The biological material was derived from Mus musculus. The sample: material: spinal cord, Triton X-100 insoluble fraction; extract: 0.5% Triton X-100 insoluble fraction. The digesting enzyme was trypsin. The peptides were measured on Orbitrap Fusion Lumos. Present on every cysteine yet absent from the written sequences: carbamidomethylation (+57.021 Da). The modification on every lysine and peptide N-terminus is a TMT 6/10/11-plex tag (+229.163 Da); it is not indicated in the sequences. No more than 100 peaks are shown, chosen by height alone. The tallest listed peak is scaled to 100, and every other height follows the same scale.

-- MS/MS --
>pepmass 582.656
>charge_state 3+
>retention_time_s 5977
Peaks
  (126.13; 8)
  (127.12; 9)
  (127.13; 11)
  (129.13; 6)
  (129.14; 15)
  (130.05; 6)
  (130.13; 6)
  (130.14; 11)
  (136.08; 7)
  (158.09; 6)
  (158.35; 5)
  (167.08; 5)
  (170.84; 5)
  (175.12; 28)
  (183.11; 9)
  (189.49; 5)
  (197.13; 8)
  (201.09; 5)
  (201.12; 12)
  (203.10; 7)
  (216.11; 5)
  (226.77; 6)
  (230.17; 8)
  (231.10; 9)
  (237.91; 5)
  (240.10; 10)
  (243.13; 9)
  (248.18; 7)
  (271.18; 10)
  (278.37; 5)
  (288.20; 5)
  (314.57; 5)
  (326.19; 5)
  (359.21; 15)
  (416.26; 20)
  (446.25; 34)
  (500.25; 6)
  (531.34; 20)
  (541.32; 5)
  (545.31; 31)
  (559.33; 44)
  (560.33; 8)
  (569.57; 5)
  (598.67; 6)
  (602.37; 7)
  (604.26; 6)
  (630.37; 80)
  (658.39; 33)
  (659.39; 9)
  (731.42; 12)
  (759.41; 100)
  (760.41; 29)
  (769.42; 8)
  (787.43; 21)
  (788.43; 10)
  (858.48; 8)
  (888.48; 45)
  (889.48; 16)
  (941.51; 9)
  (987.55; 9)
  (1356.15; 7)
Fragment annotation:
* 175.12 = y1
* 288.20 = y2
* 416.26 = y3
* 545.31 = y4
* 658.39 = y5
* 787.43 = y6
* 888.48 = y7
* 987.55 = y8
* 359.21 = b1
* 446.25 = b2
* 559.33 = b3
* 630.37 = b4
* 759.41 = b5
* 858.48 = b6
* 158.09 = y1-17
* 271.18 = y2-17
* 769.42 = y6-18
* 541.32 = b3-18
* 941.51 = b7-18
* 531.34 = a3
* 602.37 = a4
* 731.42 = a5
* 183.11 = int(SI-18)
* 201.09 = int(AE)
* 201.12 = int(SI)
* 203.10 = int(TE-28)
* 231.10 = int(TE)
* 243.13 = int(EL)
* 230.17 = intact tag
* 126.13 = reporter
* 127.12 = reporter
* 127.13 = reporter
* 129.13 = reporter
* 129.14 = reporter
* 130.13 = reporter
* 130.14 = reporter
* 560.33 = b3 isotope
* 659.39 = y5 isotope
* 760.41 = b5 isotope
* 788.43 = y6 isotope
* 889.48 = y7 isotope
Ranking:
  ESIAEVTELEQIR (confidence 99%)
Calculated mass: 1744.9410 Da; Bonds covered: 12 of 12; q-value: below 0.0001; Protein match: IQ motif and SEC7 domain-containing protein 3 (Iqsec3, Q3TES0); Species: Mus musculus; Precursor neutral mass: 1744.946 Da